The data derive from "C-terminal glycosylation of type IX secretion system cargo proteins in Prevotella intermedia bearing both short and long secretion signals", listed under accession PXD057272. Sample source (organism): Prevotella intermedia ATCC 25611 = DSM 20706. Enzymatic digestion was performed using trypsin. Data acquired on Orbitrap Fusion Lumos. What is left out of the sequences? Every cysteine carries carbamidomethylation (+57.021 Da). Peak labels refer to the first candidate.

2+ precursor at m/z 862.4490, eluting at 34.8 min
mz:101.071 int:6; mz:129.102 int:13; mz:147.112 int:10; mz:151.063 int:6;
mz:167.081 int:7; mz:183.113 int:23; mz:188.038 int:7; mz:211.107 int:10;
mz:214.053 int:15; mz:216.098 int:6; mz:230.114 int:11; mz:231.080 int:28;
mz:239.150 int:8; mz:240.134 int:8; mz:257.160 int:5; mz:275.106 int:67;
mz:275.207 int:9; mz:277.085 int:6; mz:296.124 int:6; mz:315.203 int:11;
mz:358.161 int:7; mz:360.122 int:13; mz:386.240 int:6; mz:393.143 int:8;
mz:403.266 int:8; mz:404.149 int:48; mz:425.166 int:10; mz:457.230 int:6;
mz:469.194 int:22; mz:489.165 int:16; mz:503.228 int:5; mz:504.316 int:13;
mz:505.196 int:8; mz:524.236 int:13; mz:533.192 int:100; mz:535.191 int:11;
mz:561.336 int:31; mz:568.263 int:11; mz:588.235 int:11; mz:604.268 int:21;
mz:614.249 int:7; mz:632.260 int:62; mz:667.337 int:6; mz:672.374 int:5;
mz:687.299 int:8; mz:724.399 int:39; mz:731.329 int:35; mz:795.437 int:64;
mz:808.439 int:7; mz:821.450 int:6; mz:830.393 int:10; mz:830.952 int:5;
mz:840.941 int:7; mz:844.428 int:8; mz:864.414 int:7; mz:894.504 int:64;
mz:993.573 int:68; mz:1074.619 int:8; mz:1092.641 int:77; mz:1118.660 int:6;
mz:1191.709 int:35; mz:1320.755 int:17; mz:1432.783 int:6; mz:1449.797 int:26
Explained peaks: 147.11 y1 +K; 275.21 y2 +K; 403.27 y3 +Q; 504.32 y4 +T; 561.34 y5 +G; 724.40 y6 +Y; 795.44 y7 +A; 894.50 y8 +V; 993.57 y9 +V; 1092.64 y10 +V; 1191.71 y11 +V; 1320.76 y12 +E; 1449.80 y13 +E; 275.11 b2 +(+42.01)-TM; 404.15 b3 +E; 533.19 b4 +E; 632.26 b5 +V; 731.33 b6 +V; 830.39 b7 +V; 129.10 y1-H2O; 386.24 y3-NH3; 614.25 b5-H2O; 505.20 a4; 604.27 a5; 230.11 internal TQ; 257.16 internal QK; 358.16 internal EEV; 457.23 internal EEVV; 101.07 imm. Q
Assignment: (+42.01)-TMEEVVVVAYGTQKK, very likely, 85%
Modifications: acetylation on the N-terminus
Calculated mass: 1722.8862 Da
Bond coverage: 13 of 14
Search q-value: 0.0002
Neutral mass: 1722.883 Da